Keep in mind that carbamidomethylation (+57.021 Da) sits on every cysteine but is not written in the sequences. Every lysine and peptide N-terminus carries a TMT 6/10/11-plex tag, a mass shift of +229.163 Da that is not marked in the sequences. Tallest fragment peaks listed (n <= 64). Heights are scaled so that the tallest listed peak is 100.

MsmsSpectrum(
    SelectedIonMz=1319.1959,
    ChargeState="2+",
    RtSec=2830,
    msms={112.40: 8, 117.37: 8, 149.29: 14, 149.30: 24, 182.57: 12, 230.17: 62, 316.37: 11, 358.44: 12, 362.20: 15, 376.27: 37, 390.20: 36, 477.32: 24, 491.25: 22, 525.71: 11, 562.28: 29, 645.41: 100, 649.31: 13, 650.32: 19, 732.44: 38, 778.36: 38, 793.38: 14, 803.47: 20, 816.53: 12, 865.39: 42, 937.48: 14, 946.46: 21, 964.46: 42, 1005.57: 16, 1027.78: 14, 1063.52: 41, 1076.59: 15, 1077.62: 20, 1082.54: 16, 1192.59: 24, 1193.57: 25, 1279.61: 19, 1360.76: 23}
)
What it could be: {"CTASESVVQSPSVATTASPATK": "99%"}
PTMs: only the fixed ones
Theoretical neutral mass: 2636.3733 Da
Protein: Aminoacyl tRNA synthase complex-interacting multifunctional protein 1 (Aimp1, P31230)
Protein's organism: Mus musculus
Measured neutral mass: 2636.377 Da
Order not shown by the fragments: Q9-V13, P19-A20
Ion assignments:
* 230.17 = intact tag
* 362.20 = a1
* 376.27 = y1
* 390.20 = b1
* 477.32 = y2
* 491.25 = b2
* 562.28 = b3
* 645.41 = y4
* 649.31 = b4
* 732.44 = y5
* 778.36 = b5
* 803.47 = y6
* 865.39 = b6
* 946.46 = b7-H2O
* 964.46 = b7
* 1005.57 = y8
* 1063.52 = b8
* 1076.59 = y9

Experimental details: The study covers Homo sapiens and Mus musculus. The sample: method: TMT isobaric labelling, high pH reversed-phase fractionation, nanoLC-MS/MS DDA; fraction: fraction 10. For digestion, trypsin was used. Which fragmentation method? HCD.